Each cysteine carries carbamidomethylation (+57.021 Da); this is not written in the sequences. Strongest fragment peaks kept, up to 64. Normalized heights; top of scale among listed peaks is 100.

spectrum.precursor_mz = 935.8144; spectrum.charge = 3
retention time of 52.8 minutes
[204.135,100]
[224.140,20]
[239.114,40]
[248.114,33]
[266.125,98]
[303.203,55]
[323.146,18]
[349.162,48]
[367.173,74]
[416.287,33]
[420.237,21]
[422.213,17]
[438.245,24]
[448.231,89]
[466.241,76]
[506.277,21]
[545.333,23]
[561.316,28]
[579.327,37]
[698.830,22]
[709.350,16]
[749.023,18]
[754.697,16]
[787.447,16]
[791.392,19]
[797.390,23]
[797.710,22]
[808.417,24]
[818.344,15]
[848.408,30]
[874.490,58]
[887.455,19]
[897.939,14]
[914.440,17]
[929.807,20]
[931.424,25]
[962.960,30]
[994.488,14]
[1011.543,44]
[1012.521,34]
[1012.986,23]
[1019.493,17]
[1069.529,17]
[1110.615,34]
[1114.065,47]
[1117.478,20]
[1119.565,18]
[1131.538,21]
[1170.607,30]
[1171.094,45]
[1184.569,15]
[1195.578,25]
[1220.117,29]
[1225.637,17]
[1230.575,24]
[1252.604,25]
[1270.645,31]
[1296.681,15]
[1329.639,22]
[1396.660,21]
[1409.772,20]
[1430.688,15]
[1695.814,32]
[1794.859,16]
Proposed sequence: AGHTVIGYDRNPDLADVHSLEELVGK - very high, 99%
PTMs: none; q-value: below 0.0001; Measured neutral mass: 2804.421 Da; Order not fixed by the main ion series: A1-H3, G7-D9, R10-N11, P12-D13, L20-E21, G25-K26
Marked peaks:
204.135  y2
239.114  internal HT
248.114  b3-H2O
266.125  b3
303.203  y3
349.162  b4-H2O
367.173  b4
416.287  y4
438.245  a5
448.231  b5-H2O
466.241  b5
506.277  y9++
545.333  y5
561.316  b6-H2O
579.327  b6
698.830  b13++
787.447  y7
848.408  b16++
874.490  y8
897.939  b17++
914.440  b9
929.807  precursor-H2O+++
1011.543  y9
1110.615  y10
1114.065  y20++
1170.607  y21++
1184.569  b11
1195.578  b22++
1220.117  y22++
1225.637  y11
1270.645  y23++
1296.681  y12
1396.660  b13
1409.772  y13
1695.814  b16
1794.859  b17

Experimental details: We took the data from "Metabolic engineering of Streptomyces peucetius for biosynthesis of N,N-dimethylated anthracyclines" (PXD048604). Organism of origin: Streptomyces peucetius subsp. caesius. Protease: trypsin. Instrument and fragmentation method: Q Exactive HF, HCD.